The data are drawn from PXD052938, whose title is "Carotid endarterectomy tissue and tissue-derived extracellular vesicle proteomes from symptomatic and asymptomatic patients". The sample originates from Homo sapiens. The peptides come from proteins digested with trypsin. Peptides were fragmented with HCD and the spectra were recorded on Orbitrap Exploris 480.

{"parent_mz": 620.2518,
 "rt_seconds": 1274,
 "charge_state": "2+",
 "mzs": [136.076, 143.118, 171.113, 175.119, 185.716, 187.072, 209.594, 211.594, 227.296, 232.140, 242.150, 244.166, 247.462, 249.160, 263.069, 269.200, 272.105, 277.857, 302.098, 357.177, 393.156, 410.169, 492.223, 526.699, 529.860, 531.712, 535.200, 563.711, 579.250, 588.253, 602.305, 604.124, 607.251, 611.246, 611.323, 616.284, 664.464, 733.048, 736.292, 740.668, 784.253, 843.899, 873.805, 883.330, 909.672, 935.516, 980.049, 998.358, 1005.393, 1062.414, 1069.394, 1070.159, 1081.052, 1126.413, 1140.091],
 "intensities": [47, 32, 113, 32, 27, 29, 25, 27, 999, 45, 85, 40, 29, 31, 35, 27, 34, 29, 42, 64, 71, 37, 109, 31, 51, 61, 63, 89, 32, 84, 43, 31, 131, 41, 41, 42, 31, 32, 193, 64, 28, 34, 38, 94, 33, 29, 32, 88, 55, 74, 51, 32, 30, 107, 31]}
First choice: no reliable match